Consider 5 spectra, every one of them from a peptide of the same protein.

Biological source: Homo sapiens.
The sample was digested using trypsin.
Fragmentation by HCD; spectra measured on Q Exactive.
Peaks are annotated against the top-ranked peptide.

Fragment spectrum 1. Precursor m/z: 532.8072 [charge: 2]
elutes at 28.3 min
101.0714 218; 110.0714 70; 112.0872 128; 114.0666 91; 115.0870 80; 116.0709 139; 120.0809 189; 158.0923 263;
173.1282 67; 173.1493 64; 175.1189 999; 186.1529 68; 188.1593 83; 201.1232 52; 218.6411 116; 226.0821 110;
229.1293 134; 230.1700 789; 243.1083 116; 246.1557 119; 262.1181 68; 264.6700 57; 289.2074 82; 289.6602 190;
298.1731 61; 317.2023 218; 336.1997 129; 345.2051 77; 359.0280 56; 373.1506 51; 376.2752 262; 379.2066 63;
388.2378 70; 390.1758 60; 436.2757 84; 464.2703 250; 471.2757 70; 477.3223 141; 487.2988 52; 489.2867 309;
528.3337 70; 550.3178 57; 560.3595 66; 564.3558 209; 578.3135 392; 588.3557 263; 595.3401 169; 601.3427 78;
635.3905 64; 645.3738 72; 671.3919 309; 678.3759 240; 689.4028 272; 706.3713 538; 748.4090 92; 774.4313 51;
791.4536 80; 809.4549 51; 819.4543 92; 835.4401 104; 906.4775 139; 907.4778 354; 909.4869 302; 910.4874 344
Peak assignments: y1 +R (175.1189), y2 +A (246.1557), y4 +QI (487.2988), y5 +N (601.3427), y6 +F (748.4090), b1 +(+229.16)-S (317.2023), b2 +F (464.2703), b3 +N (578.3135), b4 +Q (706.3713), b5 +I (819.4543), y1-NH3 (158.0923), y2-NH3 (229.1293), a1 (289.2074), a2 (436.2757), a3 (550.3178), a4 (678.3759), int. FNQ (390.1758), imm(Q) (101.0714), imm(R-NH3) (112.0872), imm(F) (120.0809), whole tag (230.1700)
Leading candidate: (+229.16)-SFNQIAR
How sure: 0.99

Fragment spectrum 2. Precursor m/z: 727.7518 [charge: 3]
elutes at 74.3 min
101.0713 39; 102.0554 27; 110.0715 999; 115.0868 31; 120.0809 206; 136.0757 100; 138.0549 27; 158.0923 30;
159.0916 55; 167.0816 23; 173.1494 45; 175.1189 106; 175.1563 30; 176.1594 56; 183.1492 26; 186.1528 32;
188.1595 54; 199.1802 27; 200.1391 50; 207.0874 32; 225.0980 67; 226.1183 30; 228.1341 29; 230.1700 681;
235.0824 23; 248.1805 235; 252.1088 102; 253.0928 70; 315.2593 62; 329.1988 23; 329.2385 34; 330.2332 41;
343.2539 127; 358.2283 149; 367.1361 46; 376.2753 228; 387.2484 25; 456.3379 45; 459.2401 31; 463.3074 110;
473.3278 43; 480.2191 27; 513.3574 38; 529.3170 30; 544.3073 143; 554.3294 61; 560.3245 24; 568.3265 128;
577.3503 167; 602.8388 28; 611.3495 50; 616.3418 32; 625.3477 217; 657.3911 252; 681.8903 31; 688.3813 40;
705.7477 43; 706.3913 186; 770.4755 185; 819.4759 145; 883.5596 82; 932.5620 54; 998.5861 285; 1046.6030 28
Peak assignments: y1 +K(+229.16) (376.2753), y2 +S (463.3074), y3 +N (577.3503), y4 +E (706.3913), y5 +L (819.4759), y6 +L (932.5620), y7 +N (1046.6030), b1 +(+229.16)-Q (358.2283), b2 +W (544.3073), b3 +L (657.3911), b4 +I (770.4755), b5 +L (883.5596), b6 +D (998.5861), b7++ +H (568.3265), b8++ +N (625.3477), b9++ +L (681.8903), y3-NH3 (560.3245), y4-H2O (688.3813), b8-H2O++ (616.3418), a1 (330.2332), int. NL-CO (200.1391), int. DH-CO (225.0980), int. NL (228.1341), int. HN (252.1088), int. DH (253.0928), int. DHN (367.1361), int. LDHN (480.2191), imm(Q) (101.0713), imm(E) (102.0554), imm(H) (110.0715), imm(W) (159.0916), whole tag (230.1700)
Leading candidate: (+229.16)-QWLILDHNLLENSK(+229.16)
How sure: 0.99

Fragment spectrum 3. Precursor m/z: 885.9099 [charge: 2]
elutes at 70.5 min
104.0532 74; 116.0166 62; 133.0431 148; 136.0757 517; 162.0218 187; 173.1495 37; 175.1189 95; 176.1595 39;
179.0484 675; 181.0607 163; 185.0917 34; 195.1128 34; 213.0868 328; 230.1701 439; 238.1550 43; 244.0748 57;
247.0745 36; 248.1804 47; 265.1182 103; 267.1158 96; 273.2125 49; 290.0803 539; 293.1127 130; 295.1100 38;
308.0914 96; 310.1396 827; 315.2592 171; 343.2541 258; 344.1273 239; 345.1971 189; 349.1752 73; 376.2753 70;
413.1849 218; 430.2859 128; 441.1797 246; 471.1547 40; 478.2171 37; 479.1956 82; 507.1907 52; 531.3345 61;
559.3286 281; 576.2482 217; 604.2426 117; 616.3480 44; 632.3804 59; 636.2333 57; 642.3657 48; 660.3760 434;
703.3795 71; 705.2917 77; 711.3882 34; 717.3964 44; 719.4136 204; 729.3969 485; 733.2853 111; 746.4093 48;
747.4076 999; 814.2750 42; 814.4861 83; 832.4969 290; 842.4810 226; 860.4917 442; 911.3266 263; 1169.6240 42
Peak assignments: y1 +C(+57.02) (179.0484), y2 +E (308.0914), y3 +Y (471.1547), y6 +PDM (814.2750), y7 +P (911.3266), b1 +(+229.16)-I (343.2541), b2 +S (430.2859), b3 +E (559.3286), b4 +T (660.3760), b5 +S (747.4076), b6 +L (860.4917), b9 +PPD (1169.6240), y2-H2O (290.0803), b4-H2O (642.3657), b5-H2O (729.3969), b6-H2O (842.4810), a1 (315.2592), a3 (531.3345), a4 (632.3804), a5 (719.4136), a6 (832.4969), int. PD-CO (185.0917), int. PP (195.1128), int. PD (213.0868), int. DM (247.0745), int. YE-CO (265.1182), int. MY-CO (267.1158), int. YE (293.1127), int. MY (295.1100), int. PPD (310.1396), int. PDM (344.1273), int. PPDM (441.1797), int. PDMY (507.1907), int. PPDMY (604.2426), int. PDMYE (636.2333), int. PPDMYE (733.2853), imm(M) (104.0532), imm(C(cam)) (133.0431), imm(Y) (136.0757), whole tag (230.1701)
Leading candidate: (+229.16)-ISETSLPPDMYEC(+57.02)
How sure: 0.99

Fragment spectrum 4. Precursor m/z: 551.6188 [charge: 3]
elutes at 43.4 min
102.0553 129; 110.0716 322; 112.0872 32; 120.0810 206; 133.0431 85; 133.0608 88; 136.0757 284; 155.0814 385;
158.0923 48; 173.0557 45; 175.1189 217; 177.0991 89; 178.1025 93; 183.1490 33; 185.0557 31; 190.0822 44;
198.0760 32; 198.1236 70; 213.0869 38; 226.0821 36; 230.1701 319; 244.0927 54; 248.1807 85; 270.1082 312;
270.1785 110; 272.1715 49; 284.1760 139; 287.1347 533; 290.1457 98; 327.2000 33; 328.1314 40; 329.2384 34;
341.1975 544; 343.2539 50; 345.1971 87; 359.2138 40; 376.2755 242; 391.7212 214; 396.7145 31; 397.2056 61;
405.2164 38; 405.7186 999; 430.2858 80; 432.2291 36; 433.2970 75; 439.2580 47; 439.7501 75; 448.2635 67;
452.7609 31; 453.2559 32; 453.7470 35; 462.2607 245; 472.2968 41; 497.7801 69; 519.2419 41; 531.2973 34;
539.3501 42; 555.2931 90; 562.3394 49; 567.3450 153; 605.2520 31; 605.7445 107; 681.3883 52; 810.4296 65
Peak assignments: y1 +N (133.0608), y2 +G (190.0822), y3 +P (287.1347), b1 +(+229.16)-L (343.2539), b2 +S (430.2858), b3 +H (567.3450), b3++ (284.1760), b4 +N (681.3883), b4++ (341.1975), b5 +E (810.4296), b5++ (405.7186), b6++ +L (462.2607), b7++ +A (497.7801), b8++ +D (555.2931), y2-NH3 (173.0557), y3-NH3 (270.1082), b5-H2O++ (396.7145), b5-NH3++ (397.2056), b6-H2O++ (453.2559), b6-NH3++ (453.7470), a3 (539.3501), int. PG (155.0814), int. NE-H2O (226.0821), int. NE (244.0927), imm(E) (102.0553), imm(H) (110.0716), whole tag (230.1701)
Leading candidate: (+229.16)-LSHNELADSGIPGN
How sure: 0.99

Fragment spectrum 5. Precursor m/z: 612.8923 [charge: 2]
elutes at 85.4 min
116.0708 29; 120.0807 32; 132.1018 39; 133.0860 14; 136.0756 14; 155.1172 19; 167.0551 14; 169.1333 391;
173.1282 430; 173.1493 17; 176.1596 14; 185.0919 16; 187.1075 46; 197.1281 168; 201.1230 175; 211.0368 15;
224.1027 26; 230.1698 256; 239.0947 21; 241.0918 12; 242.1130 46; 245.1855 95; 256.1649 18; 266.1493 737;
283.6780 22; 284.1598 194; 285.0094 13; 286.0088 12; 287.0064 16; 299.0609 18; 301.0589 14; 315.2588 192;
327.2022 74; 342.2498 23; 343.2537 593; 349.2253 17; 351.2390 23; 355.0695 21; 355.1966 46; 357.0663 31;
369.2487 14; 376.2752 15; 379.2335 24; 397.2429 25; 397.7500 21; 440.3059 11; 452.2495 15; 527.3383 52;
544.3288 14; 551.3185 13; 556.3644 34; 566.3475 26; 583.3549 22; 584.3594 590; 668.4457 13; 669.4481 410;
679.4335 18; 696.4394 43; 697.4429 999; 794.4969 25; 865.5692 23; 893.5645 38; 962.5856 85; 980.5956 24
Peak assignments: y1 +L (132.1018), y2 +L (245.1855), b1 +(+229.16)-L (343.2537), b2 +P (440.3059), b3 +S (527.3383), b4 +G (584.3594), b5 +L (697.4429), b6 +P (794.4969), b7 +V (893.5645), b8 +S (980.5956), b4-H2O (566.3475), b5-H2O (679.4335), b8-H2O (962.5856), a1 (315.2588), a4 (556.3644), a5 (669.4481), a7 (865.5692), int. PV-CO (169.1333), int. SL-CO (173.1282), int. PS (185.0919), int. VS (187.1075), int. PV (197.1281), int. SL (201.1230), int. PSG-H2O (224.1027), int. PSG (242.1130), int. PVS-H2O (266.1493), int. PVS (284.1598), int. PSGL (355.1966), int. LPVS (397.2429), int. PSGLP (452.2495), int. PSGLPV (551.3185), whole tag (230.1698)
Leading candidate: (+229.16)-LPSGLPVSLL
How sure: 0.99

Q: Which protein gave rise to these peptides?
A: Lumican (LUM, P51884).

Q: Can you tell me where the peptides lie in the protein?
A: QWLILDHNLLENSK (93-106), SFNQIAR (192-198), LPSGLPVSLL (199-208), LSHNELADSGIPGN (236-249), ISETSLPPDMYEC (316-328).

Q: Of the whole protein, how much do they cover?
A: Out of 338 residues, 58; that is 17%.